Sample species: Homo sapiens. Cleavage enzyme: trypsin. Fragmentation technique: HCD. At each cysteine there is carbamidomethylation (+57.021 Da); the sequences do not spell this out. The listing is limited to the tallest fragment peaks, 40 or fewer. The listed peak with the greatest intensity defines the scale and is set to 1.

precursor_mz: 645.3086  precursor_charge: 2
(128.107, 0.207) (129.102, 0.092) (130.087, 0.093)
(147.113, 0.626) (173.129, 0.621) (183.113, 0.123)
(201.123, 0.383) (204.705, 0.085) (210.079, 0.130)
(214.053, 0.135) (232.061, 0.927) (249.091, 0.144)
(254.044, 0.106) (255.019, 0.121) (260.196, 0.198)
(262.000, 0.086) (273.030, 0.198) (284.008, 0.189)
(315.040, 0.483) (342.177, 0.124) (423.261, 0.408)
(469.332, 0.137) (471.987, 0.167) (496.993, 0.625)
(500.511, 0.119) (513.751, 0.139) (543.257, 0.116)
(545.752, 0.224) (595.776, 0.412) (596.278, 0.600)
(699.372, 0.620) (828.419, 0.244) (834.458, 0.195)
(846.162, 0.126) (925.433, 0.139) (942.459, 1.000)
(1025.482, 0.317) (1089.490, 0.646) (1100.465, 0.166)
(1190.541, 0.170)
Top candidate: VTM(ox)NEFEYLK
How sure: 99%
Modifications: oxidation on M3; Chemical formula: C58H88N12O19S; Monoisotopic mass: 1288.6009 Da; Mass error: +1.3 ppm; Matched intensity: 56%; Backbone bonds with an ion: 8 of 9; Measured neutral mass: 1288.603 Da
Peak annotations:
- y_7, 942.459
- y_8, 1089.490
- y_1, 147.113
- a_2, 173.129
- y_5, 699.372
- y_9^2+i, 596.278
- y_9^2, 595.776
- y_3, 423.261
- b_2, 201.123
- y_6, 828.419
- y_2, 260.196
- y_9, 1190.541
- internal-TM(ox), 249.091
- y_7-17, 925.433
- b_2-18, 183.113
- y_1-17, 130.087
- y_1-18, 129.102